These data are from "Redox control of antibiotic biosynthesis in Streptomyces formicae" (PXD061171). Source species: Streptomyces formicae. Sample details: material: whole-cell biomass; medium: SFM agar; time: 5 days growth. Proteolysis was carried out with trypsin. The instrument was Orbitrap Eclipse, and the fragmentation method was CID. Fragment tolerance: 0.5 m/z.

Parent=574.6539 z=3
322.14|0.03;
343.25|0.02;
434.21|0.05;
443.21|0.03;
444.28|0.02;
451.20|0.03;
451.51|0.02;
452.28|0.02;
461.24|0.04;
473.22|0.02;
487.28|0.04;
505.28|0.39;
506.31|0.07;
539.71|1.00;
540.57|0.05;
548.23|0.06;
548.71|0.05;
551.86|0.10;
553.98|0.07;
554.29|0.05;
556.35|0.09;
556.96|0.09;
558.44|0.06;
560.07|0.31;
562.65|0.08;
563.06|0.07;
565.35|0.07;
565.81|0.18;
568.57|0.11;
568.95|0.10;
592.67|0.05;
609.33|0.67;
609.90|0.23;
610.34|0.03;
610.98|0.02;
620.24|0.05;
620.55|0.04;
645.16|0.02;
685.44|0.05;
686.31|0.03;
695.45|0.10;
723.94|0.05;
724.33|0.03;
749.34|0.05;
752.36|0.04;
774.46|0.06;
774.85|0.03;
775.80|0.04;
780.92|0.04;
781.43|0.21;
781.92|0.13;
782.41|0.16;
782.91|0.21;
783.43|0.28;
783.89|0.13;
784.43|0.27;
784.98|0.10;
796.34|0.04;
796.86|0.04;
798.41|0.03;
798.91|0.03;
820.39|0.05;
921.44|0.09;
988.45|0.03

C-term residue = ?
Arginine (R).

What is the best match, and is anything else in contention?
#1 (tmtpro)-RLQVTAEDATGTR [confident, 99%]

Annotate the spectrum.
434.21 y4, 505.28 y5, 620.24 y6, 749.34 y7, 820.39 y8, 921.44 y9, 551.86 b7++, 609.33 b8++, 695.45 b10++, 723.94 b11++, 774.46 b12++, 565.81 y11-H2O++, 556.35 b2-H2O, 685.44 b3-NH3, 783.43 b4-H2O, 568.95 precursor-H2O+++, 506.31 y5 iso1, 686.31 b3-NH3 iso1

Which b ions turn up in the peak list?
b7, b8, b10, b11 and b12.

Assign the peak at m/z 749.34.
mz=749.34; ion=y7; description=the last 7 residues (EDATGTR), charge 1+

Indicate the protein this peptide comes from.
Glycolipid-binding domain-containing protein (KY5_6024c, A0A291QHG8), residues 60 to 72.